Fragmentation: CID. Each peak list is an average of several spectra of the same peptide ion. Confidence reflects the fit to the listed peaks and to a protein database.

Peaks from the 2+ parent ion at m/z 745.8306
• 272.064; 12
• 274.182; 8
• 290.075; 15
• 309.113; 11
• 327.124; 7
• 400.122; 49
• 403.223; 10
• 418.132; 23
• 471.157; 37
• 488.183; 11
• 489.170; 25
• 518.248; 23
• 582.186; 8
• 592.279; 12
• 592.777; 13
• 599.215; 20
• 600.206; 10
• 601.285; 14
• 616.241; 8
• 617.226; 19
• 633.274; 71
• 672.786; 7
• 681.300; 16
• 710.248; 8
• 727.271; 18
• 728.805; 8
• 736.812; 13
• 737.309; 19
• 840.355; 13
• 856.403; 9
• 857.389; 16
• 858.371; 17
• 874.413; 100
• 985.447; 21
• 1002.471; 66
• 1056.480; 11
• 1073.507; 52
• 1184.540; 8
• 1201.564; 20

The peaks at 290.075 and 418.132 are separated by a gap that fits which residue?
The observed gap, 128.057, agrees with the residue mass of glutamine (Q), 128.059.

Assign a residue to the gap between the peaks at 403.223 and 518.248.
A difference of 115.025 is observed; it matches aspartate (D), residue mass 115.027.

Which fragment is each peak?
874.413 y7
633.274 y5
1002.471 y8
1073.507 y9
400.122 b3-H2O
471.157 b4-H2O
489.170 b4
418.132 b3
518.248 y4
985.447 y8-NH3
599.215 b5-H2O
1201.564 y10
737.309 precursor-NH3++
617.226 b5
727.271 b6-H2O
858.371 b7
681.300 y11++
857.389 y7-NH3
290.075 b2
601.285 y10++
840.355 b7-H2O
736.812 precursor-H2O++
592.777 y10-NH3++
272.064 b2-H2O
592.279 y10-H2O++
1056.480 y9-NH3
488.183 int(C(+57.02)QAQ)
403.223 y3
856.403 y7-H2O
1184.540 y10-NH3
274.182 y2
672.786 y11-NH3++

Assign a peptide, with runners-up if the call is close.
EC(+57.02)QAQQLDDEVR, 0.99

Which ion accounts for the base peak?
The peak at m/z 874.413 is y7: the last 7 residues (QLDDEVR), charge 1+.

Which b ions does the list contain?
b2, b3, b4, b5 and b7.

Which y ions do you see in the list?
y2, y3, y4, y5, y7, y8, y9, y10 and y11.